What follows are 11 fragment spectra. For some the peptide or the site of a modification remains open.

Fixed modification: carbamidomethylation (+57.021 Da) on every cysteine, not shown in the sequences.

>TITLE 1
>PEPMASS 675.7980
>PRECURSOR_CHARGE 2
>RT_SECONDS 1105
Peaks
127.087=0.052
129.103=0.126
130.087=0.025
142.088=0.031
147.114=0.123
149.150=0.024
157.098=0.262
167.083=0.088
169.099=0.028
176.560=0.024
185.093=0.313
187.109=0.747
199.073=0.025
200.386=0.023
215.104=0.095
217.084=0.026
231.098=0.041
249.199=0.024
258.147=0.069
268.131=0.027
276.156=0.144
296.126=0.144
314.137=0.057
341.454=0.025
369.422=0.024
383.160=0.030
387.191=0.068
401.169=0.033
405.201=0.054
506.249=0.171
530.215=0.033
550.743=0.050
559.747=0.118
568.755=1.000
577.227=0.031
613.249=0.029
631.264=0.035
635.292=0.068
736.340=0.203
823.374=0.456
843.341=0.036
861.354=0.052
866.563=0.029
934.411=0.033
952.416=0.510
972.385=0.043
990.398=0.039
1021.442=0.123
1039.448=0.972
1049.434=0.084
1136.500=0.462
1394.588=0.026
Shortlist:
1) DVPSESTETEEK, 0.99
Elemental formula: C54H87N13O27
Share of listed intensity explained: 90%
Cleavages seen: 10 of 11
Measured neutral mass: 1349.581 Da
Matched peaks: y10^2 = 568.755; y9 = 1039.448; a2 = 187.109; y8 = 952.416; y10 = 1136.500; y7 = 823.374; internal PS = 185.093; internal PS-CO = 157.098; y6 = 736.340; y4 = 506.249; internal PSE-H2O = 296.126; y2 = 276.156; y1-H2O = 129.103; y9-H2O = 1021.442; y1 = 147.114; y10-H2O^2 = 559.747; b2 = 215.104; internal PS-H2O = 167.083; y2-H2O = 258.147; y5 = 635.292; y3-H2O = 387.191; internal PSE = 314.137; y3 = 405.201; internal TE = 231.098; internal PSESTE = 631.264; internal PSES = 401.169; y8-H2O = 934.411; internal SE = 217.084; y1-NH3 = 130.087; internal SE-H2O = 199.073

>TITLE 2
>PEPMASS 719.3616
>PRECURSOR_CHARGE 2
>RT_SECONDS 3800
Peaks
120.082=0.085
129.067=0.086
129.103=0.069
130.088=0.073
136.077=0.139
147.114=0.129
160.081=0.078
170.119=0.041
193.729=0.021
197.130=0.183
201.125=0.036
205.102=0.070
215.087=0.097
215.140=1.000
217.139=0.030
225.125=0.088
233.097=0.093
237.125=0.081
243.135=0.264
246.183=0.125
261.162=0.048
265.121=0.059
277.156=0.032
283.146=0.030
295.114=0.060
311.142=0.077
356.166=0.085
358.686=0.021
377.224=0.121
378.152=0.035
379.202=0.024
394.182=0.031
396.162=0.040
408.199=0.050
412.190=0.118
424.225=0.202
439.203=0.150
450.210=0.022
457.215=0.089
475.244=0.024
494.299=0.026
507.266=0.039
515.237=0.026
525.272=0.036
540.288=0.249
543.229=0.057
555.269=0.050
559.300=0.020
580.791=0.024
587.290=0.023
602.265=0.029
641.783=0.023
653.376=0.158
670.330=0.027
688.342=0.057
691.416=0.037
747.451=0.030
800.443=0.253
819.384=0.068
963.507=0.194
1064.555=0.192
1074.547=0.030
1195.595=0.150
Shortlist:
1) EIMTYFIYMVK, 0.99
Elemental formula: C69H104N12O17S2
Share of listed intensity explained: 81%
Cleavages seen: 9 of 10
Measured neutral mass: 1436.709 Da
Matched peaks: a2 = 215.140; b2 = 243.135; y6 = 800.443; y4 = 540.288; internal YFI = 424.225; y7 = 963.507; y8 = 1064.555; y5 = 653.376; y9 = 1195.595; Imm-Y = 136.077; y1 = 147.114; y2 = 246.183; y3 = 377.224; internal TYF = 412.190; internal MT-H2O = 215.087; internal MT = 233.097; b4-H2O = 457.215; b2-H2O = 225.125; Imm-F = 120.082; b3-H2O = 356.166; internal TY-CO = 237.125; internal YF = 311.142; y1-NH3 = 130.088; internal MT-CO = 205.102; y1-H2O = 129.103; internal YM = 295.114; internal TY = 265.121; internal MTYF = 543.229; internal FIYM = 555.269; internal IYM = 408.199; internal FI = 261.162; internal MTY = 396.162; internal IYMV = 507.266; internal TYFI = 525.272; internal MTY-H2O = 378.152; internal IY = 277.156; internal YMV = 394.182; internal YF-CO = 283.146; internal YFIY = 587.290

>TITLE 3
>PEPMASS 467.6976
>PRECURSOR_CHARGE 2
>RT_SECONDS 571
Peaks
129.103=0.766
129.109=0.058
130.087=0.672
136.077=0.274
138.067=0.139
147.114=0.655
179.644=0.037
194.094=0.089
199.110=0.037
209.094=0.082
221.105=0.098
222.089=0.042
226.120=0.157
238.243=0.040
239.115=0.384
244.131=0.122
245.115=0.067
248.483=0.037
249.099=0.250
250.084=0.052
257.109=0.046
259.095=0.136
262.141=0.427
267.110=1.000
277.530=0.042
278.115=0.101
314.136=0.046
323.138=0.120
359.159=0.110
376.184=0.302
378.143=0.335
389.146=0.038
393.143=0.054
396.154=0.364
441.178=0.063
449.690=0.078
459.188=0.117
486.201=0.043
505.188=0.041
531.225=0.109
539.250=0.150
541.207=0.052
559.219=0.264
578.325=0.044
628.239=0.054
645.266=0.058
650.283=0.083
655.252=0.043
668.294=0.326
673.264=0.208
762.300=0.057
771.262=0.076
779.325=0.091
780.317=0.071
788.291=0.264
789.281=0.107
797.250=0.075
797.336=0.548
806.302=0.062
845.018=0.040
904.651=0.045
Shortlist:
1) HEEYNDK, 0.99
Elemental formula: C39H55N11O16
Share of listed intensity explained: 82%
Cleavages seen: 6 of 6
Measured neutral mass: 933.381 Da
Matched peaks: b2 = 267.110; y1-H2O = 129.103; y1-NH3 = 130.087; y1 = 147.114; y6 = 797.336; y2 = 262.141; a2 = 239.115; b3 = 396.154; b3-H2O = 378.143; y5 = 668.294; y3 = 376.184; Imm-Y = 136.077; b4 = 559.219; b6 = 788.291; b2-H2O = 249.099; b5 = 673.264; y4 = 539.250; internal EE = 259.095; y2-H2O = 244.131; p-NH3^2 = 459.188; y3-NH3 = 359.159; a4 = 531.225; internal YN = 278.115; y6-H2O = 779.325; y5-H2O = 650.283; b6-NH3 = 771.262; y6-NH3 = 780.317; y2-NH3 = 245.115; a5 = 645.266; internal YND = 393.143; b4-H2O = 541.207; b5-H2O = 655.252

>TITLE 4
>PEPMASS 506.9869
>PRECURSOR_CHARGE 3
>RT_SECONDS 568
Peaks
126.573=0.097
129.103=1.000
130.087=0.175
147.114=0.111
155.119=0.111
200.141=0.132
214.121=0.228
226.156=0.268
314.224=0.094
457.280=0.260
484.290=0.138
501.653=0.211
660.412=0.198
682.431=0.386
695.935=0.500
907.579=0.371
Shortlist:
1) KAAAAAKPKPKPAAAK, 0.90
Elemental formula: C69H123N21O17
Share of listed intensity explained: 88%
Cleavages seen: 7 of 15
Measured neutral mass: 1517.939 Da
Matched peaks: y1-H2O = 129.103; y15^2 = 695.935; y7 = 682.431; y9 = 907.579; internal KP = 226.156; y5 = 457.280; internal AAA = 214.121; y14^2 = 660.412; y1-NH3 = 130.087; b6 = 484.290; b2 = 200.141; y1 = 147.114

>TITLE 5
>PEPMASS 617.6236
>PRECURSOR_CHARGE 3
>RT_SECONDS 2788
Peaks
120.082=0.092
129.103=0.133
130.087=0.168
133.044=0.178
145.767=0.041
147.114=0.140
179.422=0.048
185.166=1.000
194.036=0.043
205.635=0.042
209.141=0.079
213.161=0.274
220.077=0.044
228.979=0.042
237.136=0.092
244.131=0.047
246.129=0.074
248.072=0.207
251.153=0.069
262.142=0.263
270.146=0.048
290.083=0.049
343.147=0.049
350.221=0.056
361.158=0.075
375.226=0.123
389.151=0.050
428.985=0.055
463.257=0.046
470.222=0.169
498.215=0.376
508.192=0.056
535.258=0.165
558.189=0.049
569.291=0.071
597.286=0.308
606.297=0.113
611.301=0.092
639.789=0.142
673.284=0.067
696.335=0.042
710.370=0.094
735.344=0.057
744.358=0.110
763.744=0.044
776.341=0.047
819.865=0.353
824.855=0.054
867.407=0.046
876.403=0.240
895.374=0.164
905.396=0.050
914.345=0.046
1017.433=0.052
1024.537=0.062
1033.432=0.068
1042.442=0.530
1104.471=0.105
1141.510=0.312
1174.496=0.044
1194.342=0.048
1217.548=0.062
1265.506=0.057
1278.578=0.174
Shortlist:
1) VLSCLHVFCEACIDK, 0.99
Elemental formula: C79H127N21O24S3
Share of listed intensity explained: 75%
Cleavages seen: 14 of 14
Measured neutral mass: 1849.849 Da
Matched peaks: a2 = 185.166; y8 = 1042.442; internal SCLH = 498.215; y13^2 = 819.865; y9 = 1141.510; b2 = 213.161; y2 = 262.142; y14^2 = 876.403; internal SC = 248.072; Imm-C(cam) = 133.044; y10 = 1278.578; y1-NH3 = 130.087; y4 = 535.258; y7 = 895.374; y10^2 = 639.789; y1 = 147.114; y1-H2O = 129.103; y3 = 375.226; y5 = 606.297; b6 = 710.370; Imm-F = 120.082; internal HV = 237.136; internal HV-CO = 209.141; internal LSC = 361.158; internal LH = 251.153; y6 = 735.344; internal LHV = 350.221; internal FCEA = 508.192; internal CID = 389.151; internal CE = 290.083; internal LSC-H2O = 343.147; y12^2 = 776.341; y2-H2O = 244.131; y14-H2O^2 = 867.407; internal SC-CO = 220.077; y11^2 = 696.335

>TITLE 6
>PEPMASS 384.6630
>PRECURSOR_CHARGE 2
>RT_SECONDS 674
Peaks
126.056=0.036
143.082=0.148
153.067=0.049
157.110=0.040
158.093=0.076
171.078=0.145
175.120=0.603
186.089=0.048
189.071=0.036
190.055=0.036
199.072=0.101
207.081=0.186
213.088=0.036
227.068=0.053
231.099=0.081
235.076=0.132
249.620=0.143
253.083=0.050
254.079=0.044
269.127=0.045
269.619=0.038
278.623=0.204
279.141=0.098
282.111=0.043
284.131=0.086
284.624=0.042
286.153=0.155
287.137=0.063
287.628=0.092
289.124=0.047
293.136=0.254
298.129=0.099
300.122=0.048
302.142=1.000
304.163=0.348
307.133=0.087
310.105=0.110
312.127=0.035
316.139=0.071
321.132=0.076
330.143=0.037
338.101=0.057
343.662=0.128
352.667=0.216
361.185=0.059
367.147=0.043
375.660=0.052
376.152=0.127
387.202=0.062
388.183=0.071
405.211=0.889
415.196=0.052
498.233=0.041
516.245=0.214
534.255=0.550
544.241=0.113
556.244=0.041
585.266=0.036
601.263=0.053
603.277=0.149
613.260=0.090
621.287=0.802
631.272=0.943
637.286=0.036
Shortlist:
1) M(ox)SGTNDK, 0.70
Measured neutral mass: 767.311 Da
Matched peaks: y6-H2O^2 = 302.142; y6 = 621.287; y5 = 534.255; p-CH4SO^2 = 352.667; y5-H2O = 516.245; a2 = 207.081; y6-H2O = 603.277; b2-CH4SO = 171.078; b2 = 235.076; p-NH3^2 = 376.152; p-H2O^2 = 375.660

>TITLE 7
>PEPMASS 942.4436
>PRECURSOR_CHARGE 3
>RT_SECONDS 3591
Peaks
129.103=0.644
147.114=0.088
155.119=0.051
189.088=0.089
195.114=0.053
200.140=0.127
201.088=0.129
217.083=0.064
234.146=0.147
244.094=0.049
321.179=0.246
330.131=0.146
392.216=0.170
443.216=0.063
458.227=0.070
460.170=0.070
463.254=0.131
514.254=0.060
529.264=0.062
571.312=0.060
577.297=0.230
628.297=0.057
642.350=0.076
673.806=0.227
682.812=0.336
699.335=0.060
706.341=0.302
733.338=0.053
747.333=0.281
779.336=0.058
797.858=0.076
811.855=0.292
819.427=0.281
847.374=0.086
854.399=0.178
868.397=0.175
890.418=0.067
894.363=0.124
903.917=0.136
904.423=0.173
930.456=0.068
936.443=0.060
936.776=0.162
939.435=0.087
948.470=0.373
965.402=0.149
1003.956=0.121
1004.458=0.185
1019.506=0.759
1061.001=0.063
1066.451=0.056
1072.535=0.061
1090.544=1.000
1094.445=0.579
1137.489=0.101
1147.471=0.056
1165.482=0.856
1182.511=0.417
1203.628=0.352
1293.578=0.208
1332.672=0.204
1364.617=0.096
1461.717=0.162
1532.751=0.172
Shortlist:
1) DTQDYRDAEAKAEEIAAEIENAASSK, 0.99
Elemental formula: C116H185N33O49
Share of listed intensity explained: 88%
Cleavages seen: 22 of 25
Measured neutral mass: 2824.309 Da
Matched peaks: y11 = 1090.544; b10 = 1165.482; y10 = 1019.506; y1-H2O = 129.103; b9 = 1094.445; y9 = 948.470; y12 = 1203.628; b12^2 = 682.812; y7 = 706.341; b14^2 = 811.855; b13^2 = 747.333; y8 = 819.427; y3 = 321.179; y6 = 577.297; b12-H2O^2 = 673.806; b11 = 1293.578; y13 = 1332.672; b18^2+i = 1004.458; b15^2 = 868.397; b16^2+i = 904.423; y15 = 1532.751; y4 = 392.216; p-NH3^3 = 936.776; y14 = 1461.717; b8 = 965.402; y2 = 234.146; internal AEE = 330.131; b16^2 = 903.917; y5 = 463.254; internal AE = 201.088; internal AK = 200.140; b7 = 894.363; b18^2 = 1003.956; a10 = 1137.489; b12 = 1364.617; a2 = 189.088; y1 = 147.114; b17^2 = 939.435; b4 = 460.170; internal KAEE = 458.227; y9-H2O = 930.456; b2 = 217.083; internal AEEI = 443.216; y11-H2O = 1072.535; p-H2O^3 = 936.443; b6 = 779.336; b10-H2O = 1147.471; a9 = 1066.451; internal QD = 244.094

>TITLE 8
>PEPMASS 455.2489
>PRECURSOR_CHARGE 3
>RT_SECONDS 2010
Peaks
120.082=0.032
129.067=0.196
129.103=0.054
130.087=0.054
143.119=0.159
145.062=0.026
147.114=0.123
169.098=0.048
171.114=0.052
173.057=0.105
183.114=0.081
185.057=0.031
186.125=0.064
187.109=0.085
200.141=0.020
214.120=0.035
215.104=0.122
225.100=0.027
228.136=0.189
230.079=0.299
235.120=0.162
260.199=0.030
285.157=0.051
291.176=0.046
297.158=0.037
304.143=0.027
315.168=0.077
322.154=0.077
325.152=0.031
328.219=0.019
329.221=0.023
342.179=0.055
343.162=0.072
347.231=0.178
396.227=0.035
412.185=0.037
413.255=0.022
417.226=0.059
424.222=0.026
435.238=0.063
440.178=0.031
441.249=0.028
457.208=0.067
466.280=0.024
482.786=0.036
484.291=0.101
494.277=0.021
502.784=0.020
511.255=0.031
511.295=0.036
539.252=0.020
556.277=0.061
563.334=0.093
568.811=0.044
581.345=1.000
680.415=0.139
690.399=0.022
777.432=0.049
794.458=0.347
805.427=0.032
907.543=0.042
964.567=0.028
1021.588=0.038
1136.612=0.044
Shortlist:
1) GAVDGGLNVPHSIK, 0.99
Elemental formula: C59H98N18O19
Share of listed intensity explained: 87%
Cleavages seen: 12 of 13
Measured neutral mass: 1362.725 Da
Matched peaks: y5 = 581.345; y7 = 794.458; internal DGG = 230.079; b2 = 129.067; b3 = 228.136; y3 = 347.231; internal PH = 235.120; internal AV-CO = 143.119; y6 = 680.415; y1 = 147.114; internal VD = 215.104; internal DG = 173.057; y4 = 484.291; y5-H2O = 563.334; internal VD-CO = 187.109; a4 = 315.168; internal PHS = 322.154; b4 = 343.162; b6 = 457.208; internal NV-CO = 186.125; internal PHSI = 435.238; internal GGLN = 342.179; y1-H2O = 129.103; y1-NH3 = 130.087; internal AV = 171.114; internal GLN = 285.157; y7-NH3 = 777.432; y5^2 = 291.176; y11 = 1136.612; y11^2 = 568.811; y8 = 907.543; y10 = 1021.588; y10^2 = 511.295; y9^2 = 482.786; internal NV = 214.120; b4-H2O = 325.152; y2 = 260.199; y9 = 964.567; internal HS = 225.100; internal PHS-H2O = 304.143; internal DG-CO = 145.062; y4-H2O = 466.280; y3-H2O = 329.221; y10-NH3^2 = 502.784; a3 = 200.141

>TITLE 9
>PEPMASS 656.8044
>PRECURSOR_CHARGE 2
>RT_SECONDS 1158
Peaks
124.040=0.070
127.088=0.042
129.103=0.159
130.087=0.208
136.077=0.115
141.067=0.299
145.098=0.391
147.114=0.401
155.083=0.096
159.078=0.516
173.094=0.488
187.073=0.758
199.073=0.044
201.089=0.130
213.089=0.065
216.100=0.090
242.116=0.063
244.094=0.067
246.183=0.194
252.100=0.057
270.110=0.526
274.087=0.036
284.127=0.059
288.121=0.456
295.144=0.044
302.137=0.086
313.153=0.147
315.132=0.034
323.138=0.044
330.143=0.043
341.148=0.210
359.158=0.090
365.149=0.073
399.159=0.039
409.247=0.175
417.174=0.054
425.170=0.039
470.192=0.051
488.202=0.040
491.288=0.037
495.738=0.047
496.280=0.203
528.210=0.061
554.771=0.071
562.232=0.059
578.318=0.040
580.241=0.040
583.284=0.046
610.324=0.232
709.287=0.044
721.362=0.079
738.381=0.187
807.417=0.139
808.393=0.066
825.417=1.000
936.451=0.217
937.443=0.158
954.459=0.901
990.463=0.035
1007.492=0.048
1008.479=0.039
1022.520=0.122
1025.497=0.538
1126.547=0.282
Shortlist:
1) GETAESQNSYVK, 0.99
Elemental formula: C54H85N15O23
Share of listed intensity explained: 83%
Cleavages seen: 10 of 11
Measured neutral mass: 1311.594 Da
Matched peaks: y7 = 825.417; y8 = 954.459; b2 = 187.073; y9 = 1025.497; b3-H2O = 270.110; a2 = 159.078; internal TA = 173.094; b3 = 288.121; y1 = 147.114; internal TA-CO = 145.098; y10 = 1126.547; y5 = 610.324; y8-H2O = 936.451; b4-H2O = 341.148; y1-NH3 = 130.087; y4 = 496.280; y2 = 246.183; y6 = 738.381; y3 = 409.247; y1-H2O = 129.103; internal AE = 201.089; Imm-Y = 136.077; internal TA-H2O = 155.083; b4 = 359.158; internal SQ = 216.100; internal ETA = 302.137; y6-NH3 = 721.362; internal NSY = 365.149; y10-H2O^2 = 554.771; y7-NH3 = 808.393; internal ETA-H2O = 284.127; internal SQNS = 417.174; b5-H2O = 470.192; y9-H2O = 1007.492; internal SQN = 330.143; b5 = 488.202; y9-NH3 = 1008.479

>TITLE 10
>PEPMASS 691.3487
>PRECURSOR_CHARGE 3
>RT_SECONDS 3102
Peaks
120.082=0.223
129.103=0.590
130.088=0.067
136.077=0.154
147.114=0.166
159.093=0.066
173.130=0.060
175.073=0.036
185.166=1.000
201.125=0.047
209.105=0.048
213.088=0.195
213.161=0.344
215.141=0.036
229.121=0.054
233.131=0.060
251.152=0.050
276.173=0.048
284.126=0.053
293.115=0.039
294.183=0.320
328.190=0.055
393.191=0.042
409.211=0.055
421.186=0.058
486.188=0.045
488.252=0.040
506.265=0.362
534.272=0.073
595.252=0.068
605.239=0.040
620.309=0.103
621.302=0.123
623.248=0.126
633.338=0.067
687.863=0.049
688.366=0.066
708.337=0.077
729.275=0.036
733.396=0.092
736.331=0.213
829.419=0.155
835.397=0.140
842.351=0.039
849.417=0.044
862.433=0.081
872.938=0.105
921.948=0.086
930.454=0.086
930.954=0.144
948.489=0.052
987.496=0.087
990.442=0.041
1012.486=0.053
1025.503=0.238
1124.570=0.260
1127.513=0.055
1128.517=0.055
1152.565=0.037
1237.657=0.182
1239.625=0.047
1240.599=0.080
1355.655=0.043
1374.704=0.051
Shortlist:
1) VLDSPDAHLVYELNPDFK, 0.99
Elemental formula: C95H142N22O30
Share of listed intensity explained: 78%
Cleavages seen: 14 of 17
Measured neutral mass: 2071.024 Da
Matched peaks: a2 = 185.166; y1-H2O = 129.103; y4 = 506.265; b2 = 213.161; y2 = 294.183; y9 = 1124.570; y8 = 1025.503; Imm-F = 120.082; internal PD = 213.088; y10 = 1237.657; y1 = 147.114; y14^2 = 829.419; Imm-Y = 136.077; y16^2+i = 930.954; b8 = 835.397; y15^2 = 872.938; y5 = 620.309; y6 = 733.396; y16^2 = 930.454; y7 = 862.433; internal PDAHL = 534.272; y1-NH3 = 130.088; internal PDAHLV = 633.338; y11^2+i = 688.366; internal PDAH = 421.186; y3 = 409.211; b3 = 328.190; internal LD = 229.121; internal PDA = 284.126; b9 = 948.489; y11 = 1374.704; internal HL = 251.152; y11^2 = 687.863; y2-H2O = 276.173; internal AH = 209.105; internal LD-CO = 201.125; y4-H2O = 488.252; internal YE = 293.115

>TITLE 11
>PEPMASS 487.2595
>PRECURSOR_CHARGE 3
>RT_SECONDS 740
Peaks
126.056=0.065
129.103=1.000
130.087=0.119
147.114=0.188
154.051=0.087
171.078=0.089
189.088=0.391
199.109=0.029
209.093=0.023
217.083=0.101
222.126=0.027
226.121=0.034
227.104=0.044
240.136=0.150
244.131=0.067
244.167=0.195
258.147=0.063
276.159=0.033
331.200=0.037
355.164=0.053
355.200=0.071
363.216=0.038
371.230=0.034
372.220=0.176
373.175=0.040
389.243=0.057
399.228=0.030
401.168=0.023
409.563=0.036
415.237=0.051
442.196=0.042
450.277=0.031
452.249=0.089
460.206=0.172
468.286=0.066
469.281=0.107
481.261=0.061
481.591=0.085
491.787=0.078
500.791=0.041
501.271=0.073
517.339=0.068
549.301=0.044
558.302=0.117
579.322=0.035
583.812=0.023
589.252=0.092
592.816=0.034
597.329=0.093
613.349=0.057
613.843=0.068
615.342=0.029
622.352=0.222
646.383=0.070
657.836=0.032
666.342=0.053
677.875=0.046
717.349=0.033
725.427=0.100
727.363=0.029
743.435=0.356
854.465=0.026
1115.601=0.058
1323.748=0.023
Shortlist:
1) SEKDEKPEKLEK, 0.99
Elemental formula: C62H106N16O24
Share of listed intensity explained: 79%
Cleavages seen: 10 of 11
Measured neutral mass: 1458.757 Da
Matched peaks: y1-H2O = 129.103; a2 = 189.088; y6 = 743.435; y10^2 = 622.352; y1 = 147.114; y6^2 = 372.220; b4 = 460.206; y1-NH3 = 130.087; y9^2 = 558.302; b2 = 217.083; y6-H2O = 725.427; internal PEKLE = 597.329; b5 = 589.252; p-NH3^3 = 481.591; y8-H2O^2 = 491.787; internal KDEK = 501.271; internal EKP = 355.200; y5 = 646.383; y10-NH3^2 = 613.843; y4 = 517.339; internal KD = 244.131; internal PEKL = 468.286; y2-H2O = 258.147; p-H2O^3 = 481.261; y9 = 1115.601; y10-H2O^2 = 613.349; y3 = 389.243; internal EKD-H2O = 355.164; y10^3 = 415.237; y11-H2O^2 = 677.875; y9-H2O^2 = 549.301; internal PE = 227.104; b4-H2O = 442.196; y8^2 = 500.791; internal EKD = 373.175; y6-H2O^2 = 363.216; y3-H2O = 371.230; b10^2 = 592.816; b6 = 717.349; y2 = 276.159; internal PE-CO = 199.109; b10-H2O^2 = 583.812; internal PE-H2O = 209.093

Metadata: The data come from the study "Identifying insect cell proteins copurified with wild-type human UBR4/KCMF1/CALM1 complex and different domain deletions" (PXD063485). This one is from Trichoplusia ni. Complexes overexpressed in High Five cells, purified by HisTrap and size-exclusion chromatography; in-solution urea denaturation, DTT/IAA, digestion with trypsin, LysC or AspN (semi-specific N-terminal search); Orbitrap Exploris 480. Recorded for this sample: strain: High Five cells; material: purified recombinant human UBR4/KCMF1/CALM1 complex with copurified insect proteins; extract: HisTrap affinity and size-exclusion purification. Digestion of the proteins employed trypsin. Instrument: Orbitrap Exploris 480 (fragmentation by HCD).